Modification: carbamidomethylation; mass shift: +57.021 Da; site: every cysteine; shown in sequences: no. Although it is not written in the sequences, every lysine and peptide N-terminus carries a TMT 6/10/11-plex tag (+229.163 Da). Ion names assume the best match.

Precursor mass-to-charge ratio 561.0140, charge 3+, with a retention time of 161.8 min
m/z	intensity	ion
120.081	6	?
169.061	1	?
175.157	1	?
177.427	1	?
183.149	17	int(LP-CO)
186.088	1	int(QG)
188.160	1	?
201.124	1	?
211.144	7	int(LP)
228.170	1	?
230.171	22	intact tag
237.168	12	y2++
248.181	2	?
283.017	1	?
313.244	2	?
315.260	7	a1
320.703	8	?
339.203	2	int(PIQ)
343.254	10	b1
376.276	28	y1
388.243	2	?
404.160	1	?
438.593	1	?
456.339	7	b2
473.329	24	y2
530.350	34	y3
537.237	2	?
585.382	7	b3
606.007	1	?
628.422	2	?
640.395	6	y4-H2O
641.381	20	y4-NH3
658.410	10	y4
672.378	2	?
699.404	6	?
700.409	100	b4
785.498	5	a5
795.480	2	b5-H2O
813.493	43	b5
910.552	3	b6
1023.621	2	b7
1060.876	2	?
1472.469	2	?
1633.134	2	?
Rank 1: ILEDLPIQGPK, near certain
PTMs: only the fixed ones | Formula: C72[13C]8H135N15[15N]2O21 | Intensity explained: 88% | Bonds covered: 10 of 10 | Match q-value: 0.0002 | Protein's organism: Homo sapiens | Order not shown by the fragments: none

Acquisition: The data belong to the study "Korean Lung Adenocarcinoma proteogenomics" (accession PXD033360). Sample: Homo sapiens. Sample details: material: lung tissue; clinical group: never-smoker lung adenocarcinoma without EGFR or ALK alteration; extract: tryptic peptides, high-pH reversed-phase fraction, global proteome; fraction: 4. Protease used: trypsin. Acquisition: HCD on Q Exactive.